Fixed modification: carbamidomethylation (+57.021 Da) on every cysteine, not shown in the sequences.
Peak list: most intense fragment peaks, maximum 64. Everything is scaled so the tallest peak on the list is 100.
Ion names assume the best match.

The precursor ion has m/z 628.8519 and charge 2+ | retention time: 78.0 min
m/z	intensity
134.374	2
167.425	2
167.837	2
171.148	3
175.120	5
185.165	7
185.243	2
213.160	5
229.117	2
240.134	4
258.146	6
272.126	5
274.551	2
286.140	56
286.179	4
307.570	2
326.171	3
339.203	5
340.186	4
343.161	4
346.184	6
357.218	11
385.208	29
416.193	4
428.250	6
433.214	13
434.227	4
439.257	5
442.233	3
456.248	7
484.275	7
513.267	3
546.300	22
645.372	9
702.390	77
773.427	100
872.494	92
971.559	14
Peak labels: 175.120 is y1, 185.165 is internal LV-CO, 213.160 is internal LV, 229.117 is internal DL, 258.146 is a3, 286.140 is b3, 346.184 is y3, 385.208 is b4, 416.193 is y4-NH3, 433.214 is y4, 484.275 is b5, 546.300 is y5, 645.372 is y6, 702.390 is y7, 773.427 is y8, 872.494 is y9, 971.559 is y10
Call: GDLVVAGVLSGNR (almost certain, 99%)
Mods: none; Intensity explained: 84%; Observed mass: 1255.689 Da

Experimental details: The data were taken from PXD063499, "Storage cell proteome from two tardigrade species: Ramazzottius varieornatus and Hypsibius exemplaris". Organisms in this study: Ramazzottius varieornatus and Hypsibius exemplaris. Recorded for this sample: material: storage cells; treatment: starved 48 h. Digestion protease: trypsin. These are HCD spectra acquired on Orbitrap Exploris 480.